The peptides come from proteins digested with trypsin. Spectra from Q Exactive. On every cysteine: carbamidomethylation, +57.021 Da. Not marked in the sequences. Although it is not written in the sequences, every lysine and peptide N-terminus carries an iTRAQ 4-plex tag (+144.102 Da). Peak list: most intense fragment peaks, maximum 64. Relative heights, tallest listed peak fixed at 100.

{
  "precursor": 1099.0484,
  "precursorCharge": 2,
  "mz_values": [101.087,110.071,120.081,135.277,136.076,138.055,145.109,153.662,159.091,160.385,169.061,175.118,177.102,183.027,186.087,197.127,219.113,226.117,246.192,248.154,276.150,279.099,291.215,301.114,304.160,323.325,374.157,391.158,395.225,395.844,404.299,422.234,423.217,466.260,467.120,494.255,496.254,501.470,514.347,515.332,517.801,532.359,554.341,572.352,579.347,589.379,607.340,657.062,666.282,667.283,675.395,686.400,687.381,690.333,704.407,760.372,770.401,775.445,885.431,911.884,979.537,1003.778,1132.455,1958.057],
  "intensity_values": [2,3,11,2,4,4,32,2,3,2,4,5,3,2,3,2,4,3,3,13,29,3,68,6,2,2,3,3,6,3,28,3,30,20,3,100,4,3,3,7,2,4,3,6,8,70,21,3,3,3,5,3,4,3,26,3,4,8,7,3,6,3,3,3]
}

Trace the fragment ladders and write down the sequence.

The neutral mass is 2196.082 Da for the 2+ precursor at m/z 1099.0484.

y series, read from the C-terminus, starting from water plus a proton (19.018):
y1 291.215: +272.197 = K(+144.10)
y2 404.299: +113.084 = L/I
y3 532.359: +128.060 = Q
y4 589.379: +57.020 = G
y5 704.407: +115.028 = maybe D
y6 775.445: +71.038 = A
y8 979.537: +204.092 = possibly F + G (order not shown)
From the final y ion to the whole peptide (MH+): 1217.55 = a gap, not read here

b ladder, starting at 1.007 for a proton, read from the N-terminus:
b1 276.150: +275.143 = M with the terminal +144.10
b2 423.217: +147.067 = F
b3 494.255: +71.038 = A
b4 607.340: +113.085 = L/I
b5 770.401: +163.061 = Y
b6 885.431: +115.030 = D

Joining the ladders at b 885.431 and y 979.537: 333.13 = possibly F + W, or M(+15.99) + W (order not shown)

The steps fix MFALYD[gap 333.13][gap 204.092]A[gap 115.028]GQLK, where a mass stands for residues that they leave open. Any L could be I.

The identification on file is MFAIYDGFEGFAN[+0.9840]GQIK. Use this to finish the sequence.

The gap of 333.13 is GFE, calculated 333.132.
The gap of 204.092 is GF, calculated 204.090.
The gap of 115.028 is N[+0.9840], calculated 115.027.
Peptide mass: 2196.081 Da (calculated).

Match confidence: 0.99
Ions assigned:
immonium F	120.081
immonium Y	136.076
intact tag	145.109
internal GQ	186.087
internal FA	219.113
a1	248.154
b1	276.150
internal YD	279.099
y1	291.215
internal N[+0.9840]GQ	301.114
a2	395.225
y2	404.299
b2	423.217
a3	466.260
b3	494.255
y3-H2O	514.347
y3-NH3	515.332
y3	532.359
y4-NH3	572.352
a4	579.347
y4	589.379
b4	607.340
y5-NH3	687.381
y5	704.407
b5	770.401
y6	775.445
b6	885.431
y8	979.537